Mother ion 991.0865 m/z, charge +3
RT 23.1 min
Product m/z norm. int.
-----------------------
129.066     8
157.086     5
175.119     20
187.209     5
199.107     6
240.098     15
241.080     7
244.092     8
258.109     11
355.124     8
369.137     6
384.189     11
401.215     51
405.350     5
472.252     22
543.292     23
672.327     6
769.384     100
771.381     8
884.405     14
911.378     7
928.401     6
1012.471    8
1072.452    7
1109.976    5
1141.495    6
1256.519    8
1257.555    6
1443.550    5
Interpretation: QEQEREQGSEQEEQDEQDPEAAPER
Match probability: 99%
Calculated mass: 2970.2347 Da
Explained intensity: 85%
Cleavages seen: 13 of 24
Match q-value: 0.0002
Peaks accounted for:
  175.119 y1
  240.098 b2-H2O
  241.080 b2-NH3
  244.092 internal QD
  258.109 b2
  369.137 b3-NH3
  384.189 y3-NH3
  401.215 y3
  472.252 y4
  543.292 y5
  672.327 y6
  769.384 y7
  884.405 y8
  911.378 b7-NH3
  928.401 b7
  1012.471 y9
  1072.452 b9
  1141.495 y10
  1256.519 y11

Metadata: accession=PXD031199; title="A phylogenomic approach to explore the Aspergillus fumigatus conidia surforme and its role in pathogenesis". Conditions of this sample: material: conidial surface peptides (trypsin shaving); medium: potato dextrose agar. Proteolysis was carried out with trypsin. Acquisition was done on Q Exactive HF.